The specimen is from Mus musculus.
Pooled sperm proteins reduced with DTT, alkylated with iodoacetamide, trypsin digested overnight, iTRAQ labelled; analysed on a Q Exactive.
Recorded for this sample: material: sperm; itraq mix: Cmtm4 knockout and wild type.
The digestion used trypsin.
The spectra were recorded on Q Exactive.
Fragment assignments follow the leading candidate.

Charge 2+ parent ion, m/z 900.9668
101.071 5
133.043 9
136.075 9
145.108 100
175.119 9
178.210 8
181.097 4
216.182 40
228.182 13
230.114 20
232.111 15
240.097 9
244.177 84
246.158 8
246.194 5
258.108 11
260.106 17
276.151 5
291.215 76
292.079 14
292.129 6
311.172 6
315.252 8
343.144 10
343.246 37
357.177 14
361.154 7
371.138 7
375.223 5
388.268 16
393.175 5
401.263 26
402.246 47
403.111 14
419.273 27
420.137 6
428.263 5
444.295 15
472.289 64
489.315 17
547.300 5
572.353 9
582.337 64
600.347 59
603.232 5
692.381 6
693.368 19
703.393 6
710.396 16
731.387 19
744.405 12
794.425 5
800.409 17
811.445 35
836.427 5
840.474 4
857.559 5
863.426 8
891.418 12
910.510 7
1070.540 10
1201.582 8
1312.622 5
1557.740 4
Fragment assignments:
- 101.071: immonium Q
- 133.043: immonium C(cam)
- 136.075: immonium Y
- 145.108: tag ion
- 216.182: a1
- 230.114: internal-TQ
- 232.111: internal-QM-CO
- 240.097: internal-EQ-H2O
- 244.177: b1
- 258.108: internal-EQ
- 260.106: internal-QM
- 291.215: y1
- 292.079: internal-MC(+57.02)
- 292.129: internal-QY
- 315.252: a2
- 343.144: internal-C(+57.02)VT-H2O
- 343.246: b2
- 357.177: internal-VEQ
- 361.154: internal-C(+57.02)VT
- 393.175: internal-TQY
- 401.263: y2-H2O
- 402.246: y2-NH3
- 419.273: y2
- 420.137: internal-QMC(+57.02)
- 444.295: a3
- 472.289: b3
- 572.353: a4
- 582.337: y3
- 600.347: b4
- 692.381: y4-H2O
- 693.368: y4-NH3
- 703.393: a5
- 710.396: y4
- 731.387: b5
- 811.445: y5
- 863.426: a6
- 891.418: b6
- 910.510: y6
- 1070.540: y7
- 1201.582: y8
- 1312.622: y9-NH3
- 1557.740: y11
Best hit: (+144.10)-VVEQMC(+57.02)VTQYQK(+144.10)
ID confidence: near certain, 99%
Formula: C72[13C]6H129N19[15N]2O23S2
Calculated monoisotopic mass: 1799.9154 Da
Mass error: +2.0 ppm
Bonds covered: 11 of 11
Measured neutral mass: 1799.919 Da